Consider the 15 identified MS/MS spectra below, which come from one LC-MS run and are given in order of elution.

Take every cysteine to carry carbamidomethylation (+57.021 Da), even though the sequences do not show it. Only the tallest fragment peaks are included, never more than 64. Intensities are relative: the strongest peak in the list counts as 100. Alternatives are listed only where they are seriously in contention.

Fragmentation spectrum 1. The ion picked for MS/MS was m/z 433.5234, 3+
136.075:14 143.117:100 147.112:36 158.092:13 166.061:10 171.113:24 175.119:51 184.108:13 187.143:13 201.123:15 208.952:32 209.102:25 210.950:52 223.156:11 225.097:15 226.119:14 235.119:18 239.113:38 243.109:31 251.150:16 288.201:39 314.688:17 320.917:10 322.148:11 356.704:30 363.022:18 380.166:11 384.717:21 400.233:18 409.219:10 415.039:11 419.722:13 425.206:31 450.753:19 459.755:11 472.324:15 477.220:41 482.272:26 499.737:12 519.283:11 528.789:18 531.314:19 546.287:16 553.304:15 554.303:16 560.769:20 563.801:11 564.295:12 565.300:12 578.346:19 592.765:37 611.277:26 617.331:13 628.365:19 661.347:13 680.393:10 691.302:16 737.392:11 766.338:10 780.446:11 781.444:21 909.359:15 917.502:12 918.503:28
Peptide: NKFGEDMPHSH
Confidence: near certain
Theoretical neutral mass: 1297.5510 Da | Precursor mass error: -2.0 ppm | Backbone bonds with an ion: 6 of 10 | Stretches of unproven order: K2-F3, G4-D6, S10-H11
Fragment annotation: 225.097 is y2-18, 226.119 is b2-17, 239.113 is y4^2+, 243.109 is y2, 380.166 is y3, 477.220 is y4, 592.765 is y10^2+, 691.302 is b6, 909.359 is y8
Probably co-isolated: RLPDAHSDYAR, 3+, precursor 434.22. Ions: 175.119 is y1, 409.219 is y3, 482.272 is b4, 553.304 is b5, 611.277 is y5

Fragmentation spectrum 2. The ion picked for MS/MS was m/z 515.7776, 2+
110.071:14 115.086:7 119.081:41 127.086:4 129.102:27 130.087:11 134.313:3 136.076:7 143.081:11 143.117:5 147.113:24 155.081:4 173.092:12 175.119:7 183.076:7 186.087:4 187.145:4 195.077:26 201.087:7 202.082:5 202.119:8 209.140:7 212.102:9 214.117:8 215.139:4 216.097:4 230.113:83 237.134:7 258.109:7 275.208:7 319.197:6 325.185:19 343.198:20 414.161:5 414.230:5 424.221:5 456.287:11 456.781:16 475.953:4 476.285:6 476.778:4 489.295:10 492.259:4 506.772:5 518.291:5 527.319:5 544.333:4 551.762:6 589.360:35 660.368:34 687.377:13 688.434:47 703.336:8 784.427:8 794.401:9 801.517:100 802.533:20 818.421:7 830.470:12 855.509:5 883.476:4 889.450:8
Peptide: EAGIAAAQTAK
Confidence: near certain
Theoretical neutral mass: 1029.5455 Da | Precursor mass error: -4.7 ppm | Backbone bonds with an ion: 6 of 10 | Stretches of unproven order: E1-A2, A7-Q8, T9-A10
Fragment annotation: 129.102 is y1-18, 130.087 is y1-17, 147.113 is y1, 173.092 is a2, 183.076 is b2-18, 201.087 is b2, 214.117 is internal-AAA, 230.113 is a3, 258.109 is b3, 319.197 is y3, 424.221 is b5-18, 506.772 is parent-18^2+, 518.291 is y5, 660.368 is y7, 830.470 is y9

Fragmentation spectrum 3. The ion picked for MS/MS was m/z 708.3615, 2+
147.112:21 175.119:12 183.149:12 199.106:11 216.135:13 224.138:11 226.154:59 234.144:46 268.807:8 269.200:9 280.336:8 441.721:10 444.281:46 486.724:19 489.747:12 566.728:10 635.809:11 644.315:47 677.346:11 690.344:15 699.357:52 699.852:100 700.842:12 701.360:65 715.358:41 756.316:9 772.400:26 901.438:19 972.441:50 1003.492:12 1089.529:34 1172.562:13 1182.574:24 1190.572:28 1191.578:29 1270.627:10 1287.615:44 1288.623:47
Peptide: KPTSTEAPCPLSK
Confidence: near certain
Theoretical neutral mass: 1414.7126 Da | Precursor mass error: -2.9 ppm | Backbone bonds with an ion: 9 of 12 | Stretches of unproven order: S4-T5, P8-C9, P10-L11
Fragment annotation: 147.112 is y1, 199.106 is internal-PT, 216.135 is y2-18, 226.154 is b2, 234.144 is y2, 444.281 is y4, 486.724 is b9^2+, 635.809 is y12-17^2+, 644.315 is b6, 699.357 is parent-18^2+, 699.852 is parent-17^2+, 701.360 is y6, 715.358 is b7, 772.400 is y7, 901.438 is y8, 972.441 is b9, 1089.529 is y10, 1172.562 is y11-18, 1182.574 is b11, 1190.572 is y11, 1191.578 is y11 M+1, 1287.615 is y12, 1288.623 is y12 M+1

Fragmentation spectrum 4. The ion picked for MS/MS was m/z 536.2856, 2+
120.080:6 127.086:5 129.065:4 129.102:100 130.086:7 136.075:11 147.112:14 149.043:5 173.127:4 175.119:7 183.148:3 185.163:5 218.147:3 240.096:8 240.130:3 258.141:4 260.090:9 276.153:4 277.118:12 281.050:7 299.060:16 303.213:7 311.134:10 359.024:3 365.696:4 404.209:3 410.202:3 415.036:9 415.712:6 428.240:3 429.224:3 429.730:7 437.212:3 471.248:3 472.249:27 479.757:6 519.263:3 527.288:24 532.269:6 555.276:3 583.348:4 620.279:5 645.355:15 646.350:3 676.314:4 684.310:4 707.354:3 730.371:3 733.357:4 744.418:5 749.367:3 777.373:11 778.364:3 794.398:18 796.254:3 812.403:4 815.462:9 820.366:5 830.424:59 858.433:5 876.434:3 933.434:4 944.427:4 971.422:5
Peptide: QQAVLENAAK
Confidence: very likely
Theoretical neutral mass: 1070.5720 Da | Precursor mass error: -14.3 ppm | Backbone bonds with an ion: 6 of 9 | Stretches of unproven order: E6-A8
Fragment annotation: 129.102 is y1-18, 130.086 is y1-17, 147.112 is y1, 218.147 is y2, 240.096 is b2-17, 311.134 is b3-17, 410.202 is b4-17, 527.288 is parent-18^2+, 532.269 is y5, 645.355 is y6, 744.418 is y7, 815.462 is y8

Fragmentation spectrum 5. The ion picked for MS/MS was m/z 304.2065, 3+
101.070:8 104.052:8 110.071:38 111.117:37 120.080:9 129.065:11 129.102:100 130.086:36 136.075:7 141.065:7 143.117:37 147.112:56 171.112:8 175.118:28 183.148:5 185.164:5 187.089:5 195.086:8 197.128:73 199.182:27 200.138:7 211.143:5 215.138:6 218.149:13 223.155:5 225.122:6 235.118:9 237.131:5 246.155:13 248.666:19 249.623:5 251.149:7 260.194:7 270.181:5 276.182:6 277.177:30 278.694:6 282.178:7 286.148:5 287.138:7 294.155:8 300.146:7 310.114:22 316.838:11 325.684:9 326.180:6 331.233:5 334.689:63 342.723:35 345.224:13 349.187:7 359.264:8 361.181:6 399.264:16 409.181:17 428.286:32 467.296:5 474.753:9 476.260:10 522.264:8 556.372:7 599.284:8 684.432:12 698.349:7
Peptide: LLGAKPLAK
Confidence: near certain
Theoretical neutral mass: 909.6011 Da | Precursor mass error: -3.8 ppm | Backbone bonds with an ion: 7 of 8 | Stretches of unproven order: G3-A4
Fragment annotation: 129.102 is y1-18, 130.086 is y1-17, 147.112 is y1, 199.182 is a2, 200.138 is y2-18, 218.149 is y2, 270.181 is y5-17^2+, 278.694 is y5^2+, 282.178 is b6-17^2+, 331.233 is y3, 342.723 is y7^2+, 399.264 is y8^2+, 428.286 is y4, 684.432 is y7

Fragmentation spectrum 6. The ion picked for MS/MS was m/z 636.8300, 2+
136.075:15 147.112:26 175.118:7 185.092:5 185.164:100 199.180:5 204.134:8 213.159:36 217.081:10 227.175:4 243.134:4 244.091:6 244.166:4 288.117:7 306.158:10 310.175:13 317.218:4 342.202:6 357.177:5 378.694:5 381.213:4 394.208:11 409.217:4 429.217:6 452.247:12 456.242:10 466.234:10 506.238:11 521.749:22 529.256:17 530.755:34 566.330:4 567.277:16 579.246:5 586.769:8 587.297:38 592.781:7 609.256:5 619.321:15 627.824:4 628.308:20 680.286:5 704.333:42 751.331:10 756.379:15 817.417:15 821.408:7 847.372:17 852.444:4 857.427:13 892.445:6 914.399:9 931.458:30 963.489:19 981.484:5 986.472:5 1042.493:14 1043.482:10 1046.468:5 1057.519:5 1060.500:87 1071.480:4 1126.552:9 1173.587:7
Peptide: VIENLHDAAYK
Confidence: near certain
Theoretical neutral mass: 1271.6510 Da | Precursor mass error: -4.4 ppm | Backbone bonds with an ion: 10 of 10 | Stretches of unproven order: none
Fragment annotation: 136.075 is immonium Y, 147.112 is y1, 185.164 is a2, 213.159 is b2, 243.134 is internal-IE, 244.091 is internal-EN, 310.175 is y2, 342.202 is b3, 357.177 is internal-IEN, 381.213 is y3, 409.217 is y7^2+, 452.247 is y4, 456.242 is b4, 466.234 is y8^2+, 521.749 is y9-18^2+, 530.755 is y9^2+, 567.277 is y5, 587.297 is y10^2+, 627.824 is parent-18^2+, 704.333 is y6, 817.417 is y7, 821.408 is b7, 892.445 is b8, 931.458 is y8, 963.489 is b9, 1042.493 is y9-18, 1043.482 is y9-17, 1060.500 is y9, 1126.552 is b10, 1173.587 is y10
Probably co-isolated: TDAETHLAEMR, 2+, precursor 637.29. Ions: 175.118 is y1, 217.081 is b2, 288.117 is b3, 306.158 is y2, 506.238 is y4, 619.321 is y5, 756.379 is y6, 857.427 is y7, 986.472 is y8

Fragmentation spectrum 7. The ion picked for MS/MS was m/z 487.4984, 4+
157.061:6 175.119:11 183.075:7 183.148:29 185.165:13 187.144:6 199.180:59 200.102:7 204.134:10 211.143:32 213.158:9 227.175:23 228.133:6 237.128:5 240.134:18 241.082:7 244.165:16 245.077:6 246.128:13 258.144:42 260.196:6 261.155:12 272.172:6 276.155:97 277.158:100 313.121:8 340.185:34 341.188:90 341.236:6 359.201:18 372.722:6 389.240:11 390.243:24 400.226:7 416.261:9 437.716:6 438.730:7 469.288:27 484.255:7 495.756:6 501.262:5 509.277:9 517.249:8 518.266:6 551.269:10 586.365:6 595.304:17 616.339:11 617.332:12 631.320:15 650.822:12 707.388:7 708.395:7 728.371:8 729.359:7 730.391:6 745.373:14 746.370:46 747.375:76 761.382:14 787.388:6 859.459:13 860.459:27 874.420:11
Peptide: QKEMLQAQMDKEAQIR
Confidence: very likely
Theoretical neutral mass: 1945.9714 Da | Precursor mass error: -3.5 ppm | Backbone bonds with an ion: 8 of 15 | Stretches of unproven order: Q1-M4, L5-Q6, A7-Q8, E12-A13, Q14-I15
Fragment annotation: 175.119 is y1, 240.134 is b2-17, 372.722 is y6^2+, 416.261 is y3, 469.288 is y4-18, 495.756 is y8^2+, 517.249 is b4, 551.269 is y9-17^2+, 595.304 is y10^2+, 616.339 is y5, 650.822 is y11-17^2+, 859.459 is y7

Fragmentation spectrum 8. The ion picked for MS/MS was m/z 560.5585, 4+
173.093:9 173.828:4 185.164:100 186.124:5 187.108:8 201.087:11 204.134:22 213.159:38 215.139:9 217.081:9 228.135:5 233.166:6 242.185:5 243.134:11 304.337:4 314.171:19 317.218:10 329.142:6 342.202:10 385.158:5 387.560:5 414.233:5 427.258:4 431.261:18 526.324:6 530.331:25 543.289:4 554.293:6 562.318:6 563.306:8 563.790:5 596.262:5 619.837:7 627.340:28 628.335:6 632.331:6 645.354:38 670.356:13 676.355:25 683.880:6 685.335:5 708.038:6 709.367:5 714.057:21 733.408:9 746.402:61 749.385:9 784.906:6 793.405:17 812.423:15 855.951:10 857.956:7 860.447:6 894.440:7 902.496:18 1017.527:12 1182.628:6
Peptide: VLEALKPEKDVDGVTDVNLGK
Confidence: near certain
Theoretical neutral mass: 2238.2107 Da | Precursor mass error: -2.6 ppm | Backbone bonds with an ion: 14 of 20 | Stretches of unproven order: A4-L5, P7-D10, G13-V14, G20-K21
Fragment annotation: 173.093 is internal-EA-28, 185.164 is a2, 186.124 is y2-18, 187.108 is y2-17, 201.087 is internal-EA, 204.134 is y2, 213.159 is b2, 215.139 is internal-LE-28, 217.081 is internal-TD, 228.135 is internal-NL, 242.185 is internal-LK, 243.134 is internal-LE, 314.171 is y6-18^2+, 317.218 is y3, 342.202 is b3, 414.233 is y4-17, 431.261 is y4, 526.324 is b5, 530.331 is y5, 562.318 is b10^2+, 627.340 is y6-18, 628.335 is y6-17, 645.354 is y6, 676.355 is y19^3+, 714.057 is y20^3+, 746.402 is y7, 784.906 is y15-17^2+, 793.405 is y15^2+, 902.496 is y9, 1017.527 is y10

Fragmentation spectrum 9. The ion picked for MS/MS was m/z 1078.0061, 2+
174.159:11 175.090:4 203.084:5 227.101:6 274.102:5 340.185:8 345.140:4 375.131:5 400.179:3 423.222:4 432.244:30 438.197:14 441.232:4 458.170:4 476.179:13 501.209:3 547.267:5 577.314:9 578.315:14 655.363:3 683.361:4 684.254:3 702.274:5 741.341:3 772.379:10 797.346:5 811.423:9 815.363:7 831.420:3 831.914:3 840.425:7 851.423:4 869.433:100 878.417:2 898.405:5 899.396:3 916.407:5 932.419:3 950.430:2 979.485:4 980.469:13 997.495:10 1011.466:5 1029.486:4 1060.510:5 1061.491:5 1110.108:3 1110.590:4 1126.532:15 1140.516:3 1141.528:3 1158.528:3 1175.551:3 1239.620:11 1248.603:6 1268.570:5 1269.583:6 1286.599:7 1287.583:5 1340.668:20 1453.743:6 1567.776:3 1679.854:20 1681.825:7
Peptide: MAGDTPELTLEQPPQDPSTK
Confidence: near certain
Theoretical neutral mass: 2154.0151 Da | Precursor mass error: -8.1 ppm | Backbone bonds with an ion: 12 of 19 | Stretches of unproven order: M1-A2, G3-D4, P6-E7, P14-Q15, P17-K20
Fragment annotation: 175.090 is a2, 203.084 is b2, 227.101 is internal-PE, 274.102 is internal-GDT, 340.185 is internal-PEL, 345.140 is internal-AGDT, 375.131 is b4, 432.244 is y4, 438.197 is internal-PPQD, 441.232 is internal-TPEL, 458.170 is b5-18, 476.179 is b5, 547.267 is y5, 683.361 is internal-PELTLE, 684.254 is b7-18, 702.274 is b7, 772.379 is y7, 797.346 is b8-18, 815.363 is b8, 831.420 is y15-18^2+, 831.914 is y15-17^2+, 840.425 is y15^2+, 851.423 is y8-18, 869.433 is y8, 898.405 is b9-18, 916.407 is b9, 979.485 is y9-18, 980.469 is y9-17, 997.495 is y9, 1011.466 is b10-18, 1029.486 is b10, 1126.532 is y10, 1140.516 is b11-18, 1141.528 is b11-18 M+1, 1158.528 is b11, 1239.620 is y11, 1268.570 is b12-18, 1269.583 is b12-18 M+1, 1286.599 is b12, 1340.668 is y12, 1453.743 is y13, 1679.854 is y15

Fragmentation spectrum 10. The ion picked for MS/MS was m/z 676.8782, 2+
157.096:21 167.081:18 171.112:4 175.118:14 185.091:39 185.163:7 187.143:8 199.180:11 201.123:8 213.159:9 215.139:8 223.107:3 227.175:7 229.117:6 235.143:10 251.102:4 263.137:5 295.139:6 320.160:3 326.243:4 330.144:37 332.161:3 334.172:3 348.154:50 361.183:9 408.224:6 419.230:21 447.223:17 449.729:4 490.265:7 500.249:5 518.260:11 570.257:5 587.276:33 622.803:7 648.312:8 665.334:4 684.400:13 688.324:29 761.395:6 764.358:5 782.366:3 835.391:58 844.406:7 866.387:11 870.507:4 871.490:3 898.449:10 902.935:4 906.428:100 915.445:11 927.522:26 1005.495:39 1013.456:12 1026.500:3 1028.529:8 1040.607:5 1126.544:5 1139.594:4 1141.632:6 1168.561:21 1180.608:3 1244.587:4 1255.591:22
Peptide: GGPTLGSVPIVAER
Confidence: very likely
Theoretical neutral mass: 1351.7460 Da | Precursor mass error: -3.0 ppm | Backbone bonds with an ion: 5 of 13 | Stretches of unproven order: G1-T4, S7-V8, P9-E13
Fragment annotation: 175.118 is y1, 295.139 is b4-18, 408.224 is b5-18, 684.400 is y6, 870.507 is y8, 927.522 is y9, 1040.607 is y10
Probably co-isolated: TILQHLSEAWR, 2+, precursor 677.36. Ions: 215.139 is b2, 648.312 is y5, 761.395 is y6, 898.449 is y7, 1139.594 is y9

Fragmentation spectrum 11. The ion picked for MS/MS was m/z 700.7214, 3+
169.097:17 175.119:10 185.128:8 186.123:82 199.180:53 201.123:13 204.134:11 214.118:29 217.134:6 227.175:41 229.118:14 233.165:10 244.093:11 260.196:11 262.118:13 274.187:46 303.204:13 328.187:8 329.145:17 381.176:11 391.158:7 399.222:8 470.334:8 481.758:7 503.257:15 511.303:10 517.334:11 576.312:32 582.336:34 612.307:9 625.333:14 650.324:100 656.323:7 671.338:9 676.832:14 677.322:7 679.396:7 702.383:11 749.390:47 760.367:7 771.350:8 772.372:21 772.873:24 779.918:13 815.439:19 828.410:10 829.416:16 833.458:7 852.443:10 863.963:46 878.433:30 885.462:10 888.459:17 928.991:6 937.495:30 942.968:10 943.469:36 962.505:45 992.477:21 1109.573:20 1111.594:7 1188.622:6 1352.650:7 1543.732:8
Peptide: IIFPAAEDKEQDLITIVGK
Confidence: very likely
Theoretical neutral mass: 2099.1514 Da | Precursor mass error: -4.3 ppm | Backbone bonds with an ion: 7 of 18 | Stretches of unproven order: A6-I14, T15-I16, G18-K19
Fragment annotation: 186.123 is y2-18, 199.180 is a2, 204.134 is y2, 227.175 is b2, 303.204 is y3, 517.334 is y5, 576.312 is y16^3+, 625.333 is y17^3+, 779.918 is y14^2+, 815.439 is y15^2+, 863.963 is y16^2+, 928.991 is y17-17^2+, 937.495 is y17^2+

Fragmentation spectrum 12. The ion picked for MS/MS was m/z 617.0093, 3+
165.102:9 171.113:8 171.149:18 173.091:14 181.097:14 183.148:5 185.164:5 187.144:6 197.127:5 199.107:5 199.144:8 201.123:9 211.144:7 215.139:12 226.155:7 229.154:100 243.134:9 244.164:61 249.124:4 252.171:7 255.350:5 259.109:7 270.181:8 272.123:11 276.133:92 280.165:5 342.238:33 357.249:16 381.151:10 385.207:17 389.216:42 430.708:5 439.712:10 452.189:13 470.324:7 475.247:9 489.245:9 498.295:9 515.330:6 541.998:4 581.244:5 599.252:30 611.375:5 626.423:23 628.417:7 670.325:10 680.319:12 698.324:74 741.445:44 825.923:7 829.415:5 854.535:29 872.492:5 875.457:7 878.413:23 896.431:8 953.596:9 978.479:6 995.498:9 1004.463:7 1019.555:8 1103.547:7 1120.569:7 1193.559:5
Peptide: ENHAFVPTVLDGVLLPK
Confidence: near certain
Theoretical neutral mass: 1848.0145 Da | Precursor mass error: -4.6 ppm | Backbone bonds with an ion: 10 of 16 | Stretches of unproven order: E1-H3, P7-T8, G12-L14, P16-K17
Fragment annotation: 226.155 is y2-18, 244.164 is y2, 270.181 is internal-GVL, 272.123 is internal-DGV, 357.249 is y3, 381.151 is b3, 385.207 is internal-VLDG, 439.712 is b8-18^2+, 452.189 is b4, 489.245 is b9-18^2+, 581.244 is b5-18, 599.252 is b5, 626.423 is y6, 670.325 is a6, 680.319 is b6-18, 698.324 is b6, 741.445 is y7, 854.535 is y8, 878.413 is b8-18, 896.431 is b8, 953.596 is y9, 978.479 is b9-17, 995.498 is b9

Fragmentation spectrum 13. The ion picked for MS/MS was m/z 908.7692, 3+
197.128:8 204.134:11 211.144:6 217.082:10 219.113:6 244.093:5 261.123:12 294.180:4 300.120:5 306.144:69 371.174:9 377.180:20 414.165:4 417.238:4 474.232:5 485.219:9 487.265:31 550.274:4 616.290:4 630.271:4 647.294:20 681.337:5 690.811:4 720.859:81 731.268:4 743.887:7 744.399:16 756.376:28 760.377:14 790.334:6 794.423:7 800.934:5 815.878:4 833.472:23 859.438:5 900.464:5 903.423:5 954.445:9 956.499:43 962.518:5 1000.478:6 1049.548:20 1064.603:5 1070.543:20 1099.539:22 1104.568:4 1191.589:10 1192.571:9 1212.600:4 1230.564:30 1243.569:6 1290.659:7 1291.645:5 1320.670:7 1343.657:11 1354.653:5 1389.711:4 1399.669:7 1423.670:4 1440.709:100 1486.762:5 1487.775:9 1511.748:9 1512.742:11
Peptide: VPLPHPEDVDPSDNYSEPLDTIFK
Confidence: very likely
Theoretical neutral mass: 2723.2966 Da | Precursor mass error: -4.0 ppm | Backbone bonds with an ion: 8 of 23 | Stretches of unproven order: V1-P2, L3-D10, P11-N14, P18-T21, F23-K24
Fragment annotation: 197.128 is b2, 204.134 is y3^2+, 294.180 is y2, 417.238 is y7^2+, 550.274 is b10^2+, 690.811 is b13-18^2+, 833.472 is y7, 962.518 is y8, 1049.548 is y9, 1099.539 is b10, 1212.600 is y10, 1423.670 is y12-18

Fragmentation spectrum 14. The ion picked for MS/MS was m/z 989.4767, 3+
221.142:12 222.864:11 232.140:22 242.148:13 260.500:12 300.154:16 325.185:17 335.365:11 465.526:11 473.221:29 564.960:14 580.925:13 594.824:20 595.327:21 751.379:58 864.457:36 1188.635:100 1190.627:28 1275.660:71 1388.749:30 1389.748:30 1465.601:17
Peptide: MEEDGDFVGWALDILSPNLISTSMLGR
Confidence: very likely
Theoretical neutral mass: 2965.4201 Da | Precursor mass error: -4.0 ppm | Backbone bonds with an ion: 7 of 26 | Stretches of unproven order: M1-D13, P17-L19, S21-L25, G26-R27
Fragment annotation: 232.140 is y2, 300.154 is internal-ALD, 325.185 is internal-PNL, 594.824 is y11^2+, 595.327 is y11^2+ M+1, 751.379 is y7, 864.457 is y8, 1188.635 is y11, 1275.660 is y12, 1388.749 is y13, 1389.748 is y13 M+1, 1465.601 is b13

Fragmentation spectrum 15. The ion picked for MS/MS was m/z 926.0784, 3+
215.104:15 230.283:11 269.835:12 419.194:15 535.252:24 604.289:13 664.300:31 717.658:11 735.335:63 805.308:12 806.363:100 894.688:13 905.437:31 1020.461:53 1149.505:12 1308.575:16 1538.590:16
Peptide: YSSVVFLEVDVDDCQDVAAECEVK
Confidence: very likely
Theoretical neutral mass: 2775.2255 Da | Precursor mass error: -4.4 ppm | Backbone bonds with an ion: 8 of 23 | Stretches of unproven order: Y1-V11, C14-Q15, C21-K24
Fragment annotation: 215.104 is internal-VD, 419.194 is b4-18, 535.252 is y4, 664.300 is y5, 735.335 is y6, 806.363 is y7, 905.437 is y8, 1020.461 is y9, 1308.575 is y11, 1538.590 is y13

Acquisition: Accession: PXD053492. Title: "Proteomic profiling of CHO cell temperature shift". In terms of species, the sample is from Cricetulus griseus. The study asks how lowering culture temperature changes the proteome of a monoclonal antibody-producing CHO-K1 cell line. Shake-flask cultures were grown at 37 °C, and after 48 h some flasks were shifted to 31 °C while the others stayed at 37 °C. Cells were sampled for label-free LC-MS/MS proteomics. Recorded for this sample: strain: CHO-K1 (monoclonal antibody producing); material: cells; medium: SFM-II; treatment: temperature shift to 31 °C. Proteins were proteolysed with trypsin. For these measurements the instrument was Orbitrap Eclipse and fragmentation was done by HCD.